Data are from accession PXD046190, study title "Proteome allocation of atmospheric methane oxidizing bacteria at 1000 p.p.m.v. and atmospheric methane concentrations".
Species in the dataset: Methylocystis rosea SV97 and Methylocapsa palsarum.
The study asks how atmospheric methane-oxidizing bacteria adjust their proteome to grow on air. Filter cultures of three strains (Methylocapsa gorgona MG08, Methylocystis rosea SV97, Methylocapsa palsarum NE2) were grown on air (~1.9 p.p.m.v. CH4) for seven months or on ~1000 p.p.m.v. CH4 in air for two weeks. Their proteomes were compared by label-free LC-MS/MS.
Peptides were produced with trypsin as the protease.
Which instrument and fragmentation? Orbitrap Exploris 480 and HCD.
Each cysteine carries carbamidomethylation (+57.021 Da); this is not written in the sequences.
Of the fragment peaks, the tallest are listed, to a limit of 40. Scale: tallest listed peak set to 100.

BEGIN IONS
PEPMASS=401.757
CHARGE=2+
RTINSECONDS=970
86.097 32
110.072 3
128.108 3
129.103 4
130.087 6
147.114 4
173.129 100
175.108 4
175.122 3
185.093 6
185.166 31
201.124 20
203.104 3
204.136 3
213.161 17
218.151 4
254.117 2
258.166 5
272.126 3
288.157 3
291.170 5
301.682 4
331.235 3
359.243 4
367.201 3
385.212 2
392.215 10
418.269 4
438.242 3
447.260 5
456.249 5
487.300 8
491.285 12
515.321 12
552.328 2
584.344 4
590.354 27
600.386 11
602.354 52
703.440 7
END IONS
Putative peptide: VLVVTSGK (confidence 99%)
PTMs: none; Formula: C36H67N9O11; Calculated monoisotopic mass: 801.4960 Da; Backbone bonds with an ion: 7 of 7; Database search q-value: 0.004; From protein: Septum site-determining protein MinD (SAMN05444581_1037, A0A1I3XCS9); Precursor neutral mass: 801.499 Da; Residues the ladder does not order: none
Annotated peaks: L/I immonium 86.097, y1-H2O 129.103, y1-NH3 130.087, y1 147.114, a2 185.166, y2 204.136, b2 213.161, int. VTS 288.157, y3 291.170, y4 392.215, y5 491.285, y6 590.354, y7 703.440